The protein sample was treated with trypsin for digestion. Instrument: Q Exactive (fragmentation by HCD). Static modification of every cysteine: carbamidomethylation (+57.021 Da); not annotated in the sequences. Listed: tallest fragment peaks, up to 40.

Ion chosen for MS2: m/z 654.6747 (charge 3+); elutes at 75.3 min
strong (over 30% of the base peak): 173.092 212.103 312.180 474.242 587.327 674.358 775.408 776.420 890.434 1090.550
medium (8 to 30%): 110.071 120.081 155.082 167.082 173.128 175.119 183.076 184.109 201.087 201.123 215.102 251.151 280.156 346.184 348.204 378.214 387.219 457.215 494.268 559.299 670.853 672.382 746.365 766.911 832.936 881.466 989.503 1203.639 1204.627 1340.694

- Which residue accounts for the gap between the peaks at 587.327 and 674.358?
  A difference of 87.031 is observed; it matches serine (S), residue mass 87.032.

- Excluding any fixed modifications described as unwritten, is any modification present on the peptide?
  No reportable modification.

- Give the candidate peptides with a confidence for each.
  EAPNPIHLTVDTSLQNGR (99%)

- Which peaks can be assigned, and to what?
  175.119 → y1
346.184 → y3
474.242 → y4
587.327 → y5
674.358 → y6
775.408 → y7
890.434 → y8
989.503 → y9
1090.550 → y10
1203.639 → y11
1340.694 → y12
670.853 → y12^2
832.936 → y15^2
881.466 → y16^2
201.087 → b2
457.215 → y4-NH3
766.911 → y14-H2O^2
183.076 → b2-H2O
173.092 → a2
173.128 → internal TV-CO
184.109 → internal PN-CO
201.123 → internal TV
212.103 → internal PN
215.102 → internal VD
251.151 → internal IH
348.204 → internal PIH
559.299 → internal PNPIH
672.382 → internal PNPIHL
110.071 → Imm-H

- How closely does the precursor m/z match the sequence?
  theoretical_mz=654.6728; error=+2.9 ppm.

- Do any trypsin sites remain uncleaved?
  None were missed.